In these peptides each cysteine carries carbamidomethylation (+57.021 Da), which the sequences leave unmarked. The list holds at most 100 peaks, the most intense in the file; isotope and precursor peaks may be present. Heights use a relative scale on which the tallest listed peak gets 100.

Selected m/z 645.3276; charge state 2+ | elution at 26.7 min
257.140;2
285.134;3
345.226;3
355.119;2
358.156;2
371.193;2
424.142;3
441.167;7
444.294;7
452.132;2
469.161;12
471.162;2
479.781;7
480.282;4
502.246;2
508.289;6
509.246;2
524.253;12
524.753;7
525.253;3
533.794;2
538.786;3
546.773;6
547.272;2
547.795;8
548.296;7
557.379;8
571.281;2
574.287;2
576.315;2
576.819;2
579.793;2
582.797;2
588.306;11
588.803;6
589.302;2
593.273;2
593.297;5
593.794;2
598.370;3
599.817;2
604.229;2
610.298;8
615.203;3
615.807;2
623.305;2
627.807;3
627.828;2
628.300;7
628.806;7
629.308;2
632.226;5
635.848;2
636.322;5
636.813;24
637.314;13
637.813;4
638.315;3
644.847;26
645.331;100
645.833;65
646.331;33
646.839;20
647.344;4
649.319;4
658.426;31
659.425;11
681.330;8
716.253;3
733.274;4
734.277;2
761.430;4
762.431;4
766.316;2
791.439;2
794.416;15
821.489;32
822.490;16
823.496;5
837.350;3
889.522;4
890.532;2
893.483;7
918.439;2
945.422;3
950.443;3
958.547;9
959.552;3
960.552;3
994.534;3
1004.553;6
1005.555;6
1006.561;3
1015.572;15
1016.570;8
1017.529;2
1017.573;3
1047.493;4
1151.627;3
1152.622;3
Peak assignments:
mz,ion
345.226,y(3)
355.119,int(CGH)
441.167,a(4)
444.294,y(4)
452.132,b(4)-NH3
469.161,b(4)
479.781,y(8)^2+
480.282,y(8)^2+ M+1
508.289,y(9)^2+
557.379,y(5)
579.793,y(10)-NH3^2+
588.306,y(10)^2+
588.803,y(10)^2+ M+1
589.302,y(10)^2+ M+2
604.229,a(5)
615.203,b(5)-NH3
632.226,b(5)
636.322,parent-H2O^2+
636.813,parent-NH3^2+
637.314,parent-NH3^2+ M+1
637.813,parent-NH3^2+ M+2
638.315,parent-NH3^2+ M+3
645.331,parent^2+
645.833,parent^2+ M+1
646.331,parent^2+ M+2
646.839,parent^2+ M+3
658.426,y(6)
659.425,y(6) M+1
716.253,b(6)-NH3
733.274,b(6)
734.277,b(6) M+1
821.489,y(7)
822.490,y(7) M+1
823.496,y(7) M+2
945.422,b(8)
958.547,y(8)
959.552,y(8) M+1
960.552,y(8) M+2
1015.572,y(9)
1016.570,y(9) M+1
1017.573,y(9) M+2
Interpretation: NCGHYTIVGIR, near certain, 99%
Mods: only the fixed ones
Precursor mass error: +4.7 ppm
Explained intensity: 67%
Bond coverage: 8 of 10
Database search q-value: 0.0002
Order not fixed by the main ion series: G9-R11

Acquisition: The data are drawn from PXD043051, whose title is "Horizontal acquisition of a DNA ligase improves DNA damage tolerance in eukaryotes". The biological source of the sample is Adineta vaga. Sample details: material: whole animal soluble protein extract. Proteolysis was carried out with trypsin. MS/MS acquired on timsTOF Pro.